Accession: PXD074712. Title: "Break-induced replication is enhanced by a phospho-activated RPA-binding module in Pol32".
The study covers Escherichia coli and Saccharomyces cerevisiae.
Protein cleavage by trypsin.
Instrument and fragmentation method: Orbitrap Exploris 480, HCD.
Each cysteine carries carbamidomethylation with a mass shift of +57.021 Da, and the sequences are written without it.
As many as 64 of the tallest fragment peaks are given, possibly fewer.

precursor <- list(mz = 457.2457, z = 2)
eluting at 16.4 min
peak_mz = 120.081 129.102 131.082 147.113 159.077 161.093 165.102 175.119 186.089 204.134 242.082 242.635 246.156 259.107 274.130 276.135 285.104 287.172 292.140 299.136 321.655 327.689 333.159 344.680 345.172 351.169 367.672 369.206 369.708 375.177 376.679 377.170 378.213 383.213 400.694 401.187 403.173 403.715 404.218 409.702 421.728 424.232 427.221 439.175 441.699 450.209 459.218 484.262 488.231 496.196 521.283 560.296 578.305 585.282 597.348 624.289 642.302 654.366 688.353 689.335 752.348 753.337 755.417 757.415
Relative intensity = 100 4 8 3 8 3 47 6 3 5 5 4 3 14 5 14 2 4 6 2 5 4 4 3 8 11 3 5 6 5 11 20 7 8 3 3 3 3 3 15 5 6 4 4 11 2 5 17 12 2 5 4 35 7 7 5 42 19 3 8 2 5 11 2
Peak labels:
a2: 131.082
b2: 159.077
y1: 175.119
y4^2+: 242.635
y2: 246.156
b4-H2O: 299.136
y6^2+: 327.689
y7-H2O^2+: 369.206
y7^2+: 378.213
y3: 383.213
y8^2+: 421.728
y4: 484.262
y5: 597.348
y6: 654.366
y7: 755.417
Top candidate: ASTGLTHAR - firm
Mods: none; Calculated monoisotopic mass: 912.4777 Da; Precursor mass error: -1.0 ppm; Source protein: Putative lipoprotein YfiB (yfiB, P07021); Protein's organism: Escherichia coli; Precursor neutral mass: 912.477 Da; Cleavage: one end was not made by the enzyme; Order taken from the database: none